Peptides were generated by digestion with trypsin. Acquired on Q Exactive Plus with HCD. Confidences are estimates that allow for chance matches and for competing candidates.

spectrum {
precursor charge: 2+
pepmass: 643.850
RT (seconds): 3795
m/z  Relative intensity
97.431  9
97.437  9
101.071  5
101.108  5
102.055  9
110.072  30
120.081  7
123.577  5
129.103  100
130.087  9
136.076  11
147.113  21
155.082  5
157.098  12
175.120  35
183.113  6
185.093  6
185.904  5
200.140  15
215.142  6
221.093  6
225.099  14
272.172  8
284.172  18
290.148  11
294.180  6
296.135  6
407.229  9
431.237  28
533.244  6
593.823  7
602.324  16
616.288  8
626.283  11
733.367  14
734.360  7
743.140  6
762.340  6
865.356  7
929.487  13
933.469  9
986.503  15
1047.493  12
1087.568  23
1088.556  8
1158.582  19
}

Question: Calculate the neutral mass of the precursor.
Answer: The calculation (m/z − 1.00728) × 2 returns 1285.685 Da.

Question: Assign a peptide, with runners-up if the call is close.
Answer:
* KATGPVMEQAVR (99%)

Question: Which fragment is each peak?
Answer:
mz,ion
101.071,Q immonium
101.108,a1
102.055,E immonium
175.120,y1
183.113,b2-NH3
200.140,b2
602.324,y5
733.367,y6
929.487,y8
986.503,y9
1087.568,y10
1158.582,y11